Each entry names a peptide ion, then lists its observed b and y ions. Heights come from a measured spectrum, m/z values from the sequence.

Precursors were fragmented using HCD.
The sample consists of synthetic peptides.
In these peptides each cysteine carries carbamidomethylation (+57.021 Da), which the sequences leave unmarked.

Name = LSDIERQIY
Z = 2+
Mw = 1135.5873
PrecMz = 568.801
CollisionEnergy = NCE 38
[182.081,25] [y1] [201.123,37] [b2] [295.165,3] [y2]
[316.150,22] [b3] [357.693,1] [b6^2] [421.722,1] [b7^2]
[423.224,1] [y3] [579.325,26] [y4] [708.367,47] [y5]
[714.378,26] [b6] [821.452,59] [y6] [842.437,47] [b7]
[936.479,84] [y7] [955.521,5] [b8] [1023.511,100] [y8]

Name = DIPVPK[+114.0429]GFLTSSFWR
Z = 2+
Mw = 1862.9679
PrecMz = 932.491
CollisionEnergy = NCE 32
[175.119,1] [y1] [229.118,3] [b2] [326.171,8] [b3]
[671.849,3] [y10^2] [682.331,2] [y5] [720.375,100] [y11^2]
[769.909,2] [y12^2] [783.378,4] [y6] [818.436,7] [y13^2]
[896.462,4] [y7] [1043.531,3] [y8] [1100.552,15] [y9]
[1342.690,3] [y10] [1439.743,28] [y11] [1538.811,2] [y12]
[1635.864,2] [y13]

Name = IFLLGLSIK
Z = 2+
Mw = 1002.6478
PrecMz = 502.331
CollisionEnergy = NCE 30
[147.113,4] [y1] [260.197,4] [y2] [261.160,51] [b2]
[347.229,10] [y3] [374.244,11] [b3] [460.313,3] [y4]
[517.334,32] [y5] [630.419,43] [y6] [743.503,100] [y7]
[890.571,38] [y8]

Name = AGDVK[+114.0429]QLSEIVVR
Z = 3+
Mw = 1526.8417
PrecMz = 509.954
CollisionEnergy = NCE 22
[129.066,15] [b2] [175.119,16] [y1] [187.132,2] [y3^2]
[243.674,12] [y4^2] [244.093,30] [b3] [274.187,23] [y2]
[293.153,5] [b5^2] [308.195,4] [y5^2] [343.161,20] [b4]
[351.711,23] [y6^2] [357.182,21] [b6^2] [373.256,77] [y3]
[408.253,12] [y7^2] [413.725,29] [b7^2] [457.241,31] [b8^2]
[472.282,12] [y8^2] [486.340,85] [y4] [521.762,20] [b9^2]
[578.304,8] [b10^2] [585.299,25] [b5] [593.351,56] [y9^2]
[615.382,79] [y5] [627.838,2] [b11^2] [642.885,18] [y10^2]
[700.399,25] [y11^2] [702.414,100] [y6] [713.358,43] [b6]
[728.910,22] [y12^2] [815.499,17] [y7] [826.442,18] [b7]
[913.474,6] [b8] [943.557,3] [y8] [1042.516,13] [b9]
[1155.600,2] [b10]

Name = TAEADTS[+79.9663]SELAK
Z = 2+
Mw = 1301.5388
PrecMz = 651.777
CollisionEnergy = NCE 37
[147.113,17] [y1] [173.092,100] [b2] [218.150,21] [y2]
[302.135,22] [b3] [331.234,18] [y3] [460.277,6] [y4]
[547.309,15] [y5] [1001.419,8] [y9]

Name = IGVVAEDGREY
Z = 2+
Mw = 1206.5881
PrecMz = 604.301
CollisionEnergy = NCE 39
[171.113,63] [b2] [182.081,6] [y1] [270.181,45] [b3]
[311.124,2] [y2] [467.225,2] [y3] [524.246,93] [y4]
[639.273,35] [y5] [768.316,34] [y6] [839.353,100] [y7]
[938.421,61] [y8] [1037.490,6] [y9] [1094.511,33] [y10]

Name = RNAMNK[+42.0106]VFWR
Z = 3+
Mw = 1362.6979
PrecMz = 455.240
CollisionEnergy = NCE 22
[175.119,6] [y1] [254.637,9] [y3^2] [304.171,3] [y4^2]
[342.188,9] [b3] [361.198,16] [y2] [379.192,89] [b6^2]
[389.224,6] [y5^2] [428.727,7] [b7^2] [446.245,6] [y6^2]
[473.229,10] [b4] [508.267,100] [y3] [587.272,10] [b5]
[604.306,48] [y9^2] [607.335,46] [y4] [757.377,29] [b6]
[777.441,5] [y5] [856.446,7] [b7] [891.484,4] [y6]

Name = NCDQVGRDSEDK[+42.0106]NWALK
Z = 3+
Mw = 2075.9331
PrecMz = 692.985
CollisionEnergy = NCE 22
[147.113,6] [y1] [260.197,5] [y2] [275.081,23] [b2]
[331.234,3] [y3] [390.108,5] [b3] [415.682,1] [b7^2]
[458.748,3] [y7^2] [473.196,3] [b8^2] [516.712,3] [b9^2]
[518.166,5] [b4] [523.269,2] [y8^2] [581.233,6] [b10^2]
[617.235,8] [b5] [631.356,5] [y5] [638.747,6] [b11^2]
[702.349,3] [y11^2] [723.799,3] [b12^2] [730.860,56] [y12^2]
[780.394,24] [y13^2] [801.462,4] [y6] [844.424,23] [y14^2]
[873.860,4] [b14^2] [901.937,100] [y15^2] [909.379,7] [b15^2]
[916.489,9] [y7] [965.921,7] [b16^2] [981.952,8] [y16^2]
[1045.531,3] [y8]

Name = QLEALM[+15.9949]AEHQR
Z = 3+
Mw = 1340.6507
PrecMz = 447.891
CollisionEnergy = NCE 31
[175.119,19] [y1] [220.622,17] [y3^2] [242.150,7] [b2]
[285.143,4] [y4^2] [303.178,28] [y2] [320.662,21] [y5^2]
[371.193,4] [b3] [394.179,62] [y6^2] [440.236,63] [y3]
[450.721,61] [y7^2] [486.240,44] [y8^2] [550.761,30] [y9^2]
[569.279,46] [y4] [584.277,6] [b10^2] [607.303,4] [y10^2]
[640.316,100] [y5] [787.352,28] [y6] [900.436,6] [y7]

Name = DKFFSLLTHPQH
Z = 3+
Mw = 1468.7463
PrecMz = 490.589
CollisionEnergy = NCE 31
[156.077,100] [y1] [244.129,31] [b2] [259.627,12] [y4^2]
[310.151,9] [y5^2] [366.693,7] [y6^2] [381.188,92] [y3]
[391.198,22] [b3] [423.235,10] [y7^2] [466.751,23] [y8^2]
[476.761,5] [b8^2] [518.247,15] [y4] [540.285,37] [y9^2]
[613.819,38] [y10^2] [619.295,42] [y5] [732.379,33] [y6]
[738.382,10] [b6] [845.463,13] [y7] [851.466,5] [b7]
[932.495,35] [y8]

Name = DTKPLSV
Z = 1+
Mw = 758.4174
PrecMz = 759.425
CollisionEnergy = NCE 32
[205.118,10] [y2] [217.082,2] [b2] [318.202,6] [y3]
[345.177,7] [b3] [415.255,100] [y4] [442.230,6] [b4]
[543.350,15] [y5] [555.314,8] [b5] [642.346,6] [b6]
[644.398,8] [y6]

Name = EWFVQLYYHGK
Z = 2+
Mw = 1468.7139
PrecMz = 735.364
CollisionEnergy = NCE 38
[147.113,5] [y1] [204.134,31] [y2] [316.129,63] [b2]
[341.193,100] [y3] [463.198,15] [b3] [504.257,47] [y4]
[562.266,1] [b4] [667.320,35] [y5] [780.404,30] [y6]
[908.462,17] [y7] [1007.531,22] [y8] [1154.599,11] [y9]